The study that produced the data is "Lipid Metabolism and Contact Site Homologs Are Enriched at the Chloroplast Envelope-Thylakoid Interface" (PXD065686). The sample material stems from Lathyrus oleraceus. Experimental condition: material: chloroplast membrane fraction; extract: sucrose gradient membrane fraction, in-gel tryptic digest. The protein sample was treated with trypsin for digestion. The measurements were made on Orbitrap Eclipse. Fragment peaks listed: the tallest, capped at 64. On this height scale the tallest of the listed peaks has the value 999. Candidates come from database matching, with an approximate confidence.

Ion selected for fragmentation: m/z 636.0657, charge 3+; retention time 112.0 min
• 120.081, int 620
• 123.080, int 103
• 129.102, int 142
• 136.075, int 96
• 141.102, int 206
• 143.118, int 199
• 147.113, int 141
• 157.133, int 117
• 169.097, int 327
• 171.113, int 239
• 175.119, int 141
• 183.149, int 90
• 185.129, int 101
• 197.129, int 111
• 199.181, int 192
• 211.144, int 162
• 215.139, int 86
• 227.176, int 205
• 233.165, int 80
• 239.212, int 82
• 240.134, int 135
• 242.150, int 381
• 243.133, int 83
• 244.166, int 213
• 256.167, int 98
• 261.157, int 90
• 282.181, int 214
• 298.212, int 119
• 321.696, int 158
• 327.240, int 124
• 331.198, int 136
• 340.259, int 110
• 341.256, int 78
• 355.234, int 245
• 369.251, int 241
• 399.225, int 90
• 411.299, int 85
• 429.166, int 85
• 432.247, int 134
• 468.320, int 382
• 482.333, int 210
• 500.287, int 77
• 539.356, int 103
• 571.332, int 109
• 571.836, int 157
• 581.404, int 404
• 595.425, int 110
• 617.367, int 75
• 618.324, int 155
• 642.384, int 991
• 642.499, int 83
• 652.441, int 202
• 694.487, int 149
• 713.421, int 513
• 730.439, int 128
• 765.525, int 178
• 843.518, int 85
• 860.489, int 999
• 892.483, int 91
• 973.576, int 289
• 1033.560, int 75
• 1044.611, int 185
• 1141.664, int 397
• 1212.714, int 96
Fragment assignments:
ion	m/z
y8	860.489
y6	642.384
imm. F	120.081
y7	713.421
b6	581.404
y11	1141.664
b5	468.320
b3	242.150
AP internal	169.097
y9	973.576
b4	355.234
AALI internal	369.251
b2	171.113
IAP internal	282.181
y2	244.166
AP-CO internal	141.102
LI internal	227.176
a2	143.118
LI-CO internal	199.181
y10	1044.611
b8	765.525
PL internal	211.144
y6^2	321.696
b7	694.487
y1-H2O	129.102
y1	147.113
y3	331.198
APA internal	240.134
y4	432.247
a4	327.240
ALI internal	298.212
AL-CO internal	157.133
LT-H2O internal	197.129
LIL internal	340.259
y11^2	571.332
AL internal	185.129
AAL internal	256.167
PL-CO internal	183.149
PLTS internal	399.225
LT internal	215.139
ALIL internal	411.299
PAIFA internal	500.287
Top hit: VAALILIAPAIFAPLTSPK (99%)
PTMs: none
Monoisotopic mass: 1905.1703 Da
Explained intensity: 81%
Cleavages seen: 16 of 18
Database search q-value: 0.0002